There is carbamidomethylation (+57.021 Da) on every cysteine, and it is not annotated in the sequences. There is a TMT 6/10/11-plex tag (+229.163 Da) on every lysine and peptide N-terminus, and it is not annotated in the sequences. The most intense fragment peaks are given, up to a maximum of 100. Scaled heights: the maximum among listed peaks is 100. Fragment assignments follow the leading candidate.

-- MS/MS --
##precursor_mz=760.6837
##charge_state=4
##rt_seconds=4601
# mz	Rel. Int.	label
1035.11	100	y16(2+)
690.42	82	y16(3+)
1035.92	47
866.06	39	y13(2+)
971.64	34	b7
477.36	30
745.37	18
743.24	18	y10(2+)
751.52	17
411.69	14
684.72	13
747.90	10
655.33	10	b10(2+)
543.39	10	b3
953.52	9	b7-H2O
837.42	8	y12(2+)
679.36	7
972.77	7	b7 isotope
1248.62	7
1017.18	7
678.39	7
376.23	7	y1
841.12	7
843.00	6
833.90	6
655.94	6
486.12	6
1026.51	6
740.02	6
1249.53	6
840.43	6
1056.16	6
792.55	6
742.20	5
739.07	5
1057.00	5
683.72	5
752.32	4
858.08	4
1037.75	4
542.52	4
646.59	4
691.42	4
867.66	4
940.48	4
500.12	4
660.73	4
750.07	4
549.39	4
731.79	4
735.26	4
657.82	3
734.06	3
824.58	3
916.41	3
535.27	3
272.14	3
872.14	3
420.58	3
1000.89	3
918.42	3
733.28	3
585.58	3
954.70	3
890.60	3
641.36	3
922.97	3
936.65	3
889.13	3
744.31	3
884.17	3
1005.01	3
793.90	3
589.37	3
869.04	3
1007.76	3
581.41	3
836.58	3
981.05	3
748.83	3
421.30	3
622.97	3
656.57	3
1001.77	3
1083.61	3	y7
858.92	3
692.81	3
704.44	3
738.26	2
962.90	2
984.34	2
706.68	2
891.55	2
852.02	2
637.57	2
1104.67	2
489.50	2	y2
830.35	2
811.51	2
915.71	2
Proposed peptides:
1. SLLLTTIPQIGSTEWSETLHNLK	99%
Formula: C132[13C]8H229N31[15N]2O41
Theoretical neutral mass: 3038.7058 Da
Precursor mass error: -0.0 ppm
Explained intensity: 42%
From protein: S-methyl-5'-thioadenosine phosphorylase (MTAP, Q13126)
Species: Homo sapiens

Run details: The sample originates from Homo sapiens. Sample conditions: material: cell line lysate. Proteolytic enzyme: trypsin. Instrument and fragmentation method: Orbitrap Fusion, CID. Low-resolution MS/MS; allow 0.5 m/z on fragment masses.